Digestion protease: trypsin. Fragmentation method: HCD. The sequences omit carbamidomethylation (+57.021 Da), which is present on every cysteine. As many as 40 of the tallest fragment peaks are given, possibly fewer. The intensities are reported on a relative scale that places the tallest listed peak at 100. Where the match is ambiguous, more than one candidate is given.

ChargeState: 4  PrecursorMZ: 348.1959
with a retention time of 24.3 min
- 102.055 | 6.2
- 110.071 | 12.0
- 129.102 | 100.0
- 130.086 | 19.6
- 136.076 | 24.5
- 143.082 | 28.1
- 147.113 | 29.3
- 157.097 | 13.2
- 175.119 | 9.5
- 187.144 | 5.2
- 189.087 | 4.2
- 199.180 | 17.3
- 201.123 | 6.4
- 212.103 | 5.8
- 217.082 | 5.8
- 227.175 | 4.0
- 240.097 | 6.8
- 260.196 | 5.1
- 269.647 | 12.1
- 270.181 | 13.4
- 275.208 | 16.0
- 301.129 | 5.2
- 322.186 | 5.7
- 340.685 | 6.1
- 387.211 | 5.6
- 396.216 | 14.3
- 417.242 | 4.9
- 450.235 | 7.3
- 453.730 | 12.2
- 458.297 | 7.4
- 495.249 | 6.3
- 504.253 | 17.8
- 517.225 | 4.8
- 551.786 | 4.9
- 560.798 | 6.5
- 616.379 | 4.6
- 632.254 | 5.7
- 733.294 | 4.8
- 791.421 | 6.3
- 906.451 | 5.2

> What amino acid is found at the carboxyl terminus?
K, that is, lysine.

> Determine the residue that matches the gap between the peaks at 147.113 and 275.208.
Measured gap 128.095 versus residue mass 128.095: a match to lysine (K).

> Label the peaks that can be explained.
147.11,y1 +K
275.21,y2 +K
791.42,y7
396.22,y7++
906.45,y8 +D
453.73,y8++
504.25,y9++ +T
560.80,y10++ +L
157.10,b2 +GV
270.18,b3 +L
130.09,y1-NH3
387.21,y7-H2O++
495.25,y9-H2O++
551.79,y10-H2O++
129.10,a2
189.09,int(TD-CO)
199.18,int(LL-CO)
217.08,int(TD)
227.18,int(LL)
102.06,E immonium

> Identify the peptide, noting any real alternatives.
#1 GVLLTDGSEKDKK (confidence 0.99)

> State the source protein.
SWI/SNF-related matrix-associated actin-dependent regulator of chromatin subfamily A member 4 (SMARCA4, P51532), residues 1015 to 1027.

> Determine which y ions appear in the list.
y1, y2, y7, y8, y9 and y10.

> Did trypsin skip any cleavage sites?
It contains 2, located after K10 and K12.